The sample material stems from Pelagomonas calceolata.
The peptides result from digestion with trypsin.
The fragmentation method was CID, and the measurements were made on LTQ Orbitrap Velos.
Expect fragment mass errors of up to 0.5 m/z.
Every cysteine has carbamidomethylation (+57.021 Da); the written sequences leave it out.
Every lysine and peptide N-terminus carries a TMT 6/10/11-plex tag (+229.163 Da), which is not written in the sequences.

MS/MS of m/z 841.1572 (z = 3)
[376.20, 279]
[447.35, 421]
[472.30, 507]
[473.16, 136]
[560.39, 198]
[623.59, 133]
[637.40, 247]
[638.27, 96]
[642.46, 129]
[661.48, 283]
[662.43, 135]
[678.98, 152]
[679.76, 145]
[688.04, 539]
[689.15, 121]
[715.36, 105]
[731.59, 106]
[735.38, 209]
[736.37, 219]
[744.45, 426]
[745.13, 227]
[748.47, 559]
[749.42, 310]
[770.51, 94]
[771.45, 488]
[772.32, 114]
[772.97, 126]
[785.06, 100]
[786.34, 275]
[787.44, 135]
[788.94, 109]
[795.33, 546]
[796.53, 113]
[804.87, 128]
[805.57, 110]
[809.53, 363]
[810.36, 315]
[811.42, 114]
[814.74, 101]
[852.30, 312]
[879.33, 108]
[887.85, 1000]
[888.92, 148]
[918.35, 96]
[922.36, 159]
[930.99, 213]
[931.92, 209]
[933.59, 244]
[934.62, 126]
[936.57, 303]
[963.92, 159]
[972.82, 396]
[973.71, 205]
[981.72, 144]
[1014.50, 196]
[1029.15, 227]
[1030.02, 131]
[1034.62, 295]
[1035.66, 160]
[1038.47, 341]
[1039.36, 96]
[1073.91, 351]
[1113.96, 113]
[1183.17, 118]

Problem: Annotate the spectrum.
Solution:
ion	m/z
y(1)	376.20
y(2)	447.35
y(3)	560.39
y(4)	661.48
y(5)	748.47
y(7)	933.59
y(8)	1034.62
b(3)	771.45
b(5) 2+	472.30
b(8) 2+	637.40
b(9) 2+	688.04
b(10) 2+	744.45
b(11) 2+	795.33
b(12) 2+	852.30
b(13) 2+	887.85
b(14) 2+	930.99
b(15) 2+	981.72
b(16) 2+	1038.47
b(17) 2+	1073.91
b(9)-H2O 2+	678.98
b(16)-H2O 2+	1029.15
y(4) isotope	662.43
y(5) isotope	749.42
b(3) isotope	772.32
y(7) isotope	934.62
y(8) isotope	1035.66

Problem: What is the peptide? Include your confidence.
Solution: LKAGDVACTLTNASTLAK (confidence 0.99)

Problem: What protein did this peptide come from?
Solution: TATA-binding protein interacting (TIP20) domain-containing protein (PECAL_5P16720, A0A8J2X381), residues 674 to 691.

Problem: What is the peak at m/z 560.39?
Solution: m/z: 560.39 | Ion: y(3) | Description: the last 3 residues (LAK), charge 1+